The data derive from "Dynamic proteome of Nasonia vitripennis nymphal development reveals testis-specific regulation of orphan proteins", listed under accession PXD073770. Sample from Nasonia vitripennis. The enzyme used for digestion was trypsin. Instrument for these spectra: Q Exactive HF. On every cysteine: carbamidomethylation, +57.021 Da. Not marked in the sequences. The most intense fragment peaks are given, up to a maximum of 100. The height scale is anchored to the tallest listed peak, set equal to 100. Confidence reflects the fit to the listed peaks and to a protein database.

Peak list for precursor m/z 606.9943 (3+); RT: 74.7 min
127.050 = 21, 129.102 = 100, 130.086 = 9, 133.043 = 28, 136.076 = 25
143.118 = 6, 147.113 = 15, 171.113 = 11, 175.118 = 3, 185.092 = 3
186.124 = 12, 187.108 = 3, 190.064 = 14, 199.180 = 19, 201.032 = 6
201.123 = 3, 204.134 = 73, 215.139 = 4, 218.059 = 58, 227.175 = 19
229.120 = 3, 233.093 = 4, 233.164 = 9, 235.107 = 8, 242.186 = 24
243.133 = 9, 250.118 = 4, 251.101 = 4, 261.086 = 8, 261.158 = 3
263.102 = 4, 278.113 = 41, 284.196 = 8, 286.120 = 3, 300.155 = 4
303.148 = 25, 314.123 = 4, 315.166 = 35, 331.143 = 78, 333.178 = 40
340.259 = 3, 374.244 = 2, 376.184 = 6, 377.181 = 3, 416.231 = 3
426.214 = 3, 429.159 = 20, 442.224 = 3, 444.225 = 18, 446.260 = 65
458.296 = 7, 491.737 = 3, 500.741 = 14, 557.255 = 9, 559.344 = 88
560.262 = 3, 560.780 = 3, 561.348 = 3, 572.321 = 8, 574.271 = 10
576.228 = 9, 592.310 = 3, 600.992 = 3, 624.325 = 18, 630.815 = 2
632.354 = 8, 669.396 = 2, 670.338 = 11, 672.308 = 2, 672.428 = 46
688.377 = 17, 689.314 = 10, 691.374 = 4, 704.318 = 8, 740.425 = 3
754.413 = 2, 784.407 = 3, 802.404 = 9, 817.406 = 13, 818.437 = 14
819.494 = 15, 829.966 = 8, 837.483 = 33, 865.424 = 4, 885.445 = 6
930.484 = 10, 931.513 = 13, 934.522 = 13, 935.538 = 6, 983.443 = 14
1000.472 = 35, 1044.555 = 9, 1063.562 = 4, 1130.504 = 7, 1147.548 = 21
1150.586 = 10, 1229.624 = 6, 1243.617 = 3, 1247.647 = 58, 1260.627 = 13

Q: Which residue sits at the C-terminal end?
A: Lysine, K.

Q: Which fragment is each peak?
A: {"y1 +K": 147.11, "y2 +G": 204.13, "y3 +E": 333.18, "y4 +L": 446.26, "y5 +I": 559.34, "y6 +L": 672.43, "y7 +F": 819.49, "y8 +D": 934.52, "y9 +E": 1063.56, "y10 +S": 1150.59, "y11 +P": 1247.65, "y11^2": 624.33, "y12^2 +K": 688.38, "y15^2 +GIL": 829.97, "b2 +CG": 218.06, "b3 +I": 331.14, "b4 +L": 444.23, "b5 +K": 572.32, "b8 +PSE": 885.45, "b9 +D": 1000.47, "b9^2": 500.74, "b10 +F": 1147.55, "b10^2": 574.27, "b11 +L": 1260.63, "b11^2": 630.82, "y1-H2O": 129.10, "y1-NH3": 130.09, "y2-H2O": 186.12, "y2-NH3": 187.11, "y3-H2O": 315.17, "y11-H2O": 1229.62, "b4-H2O": 426.21, "b9-NH3": 983.44, "b9-H2O^2": 491.74, "b10-NH3": 1130.50, "a1": 133.04, "a2": 190.06, "a3": 303.15, "a4": 416.23, "prec-H2O^3": 600.99, "GI-CO internal": 143.12, "GI internal": 171.11, "PS internal": 185.09, "IL-CO internal": 199.18, "LE-CO internal": 215.14, "IL internal": 227.18, "FL-CO internal": 233.16, "DF-CO internal": 235.11, "LK internal": 242.19, "LE internal": 243.13, "FL internal": 261.16, "DF internal": 263.10, "GIL internal": 284.20, "LEG internal": 300.16, "LIL internal": 340.26, "FLI internal": 374.24, "DFL internal": 376.18, "PSED internal": 429.16, "PSEDF internal": 576.23, "PSEDFL internal": 689.31}

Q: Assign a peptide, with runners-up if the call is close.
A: CGILKPSEDFLILEGK (99%)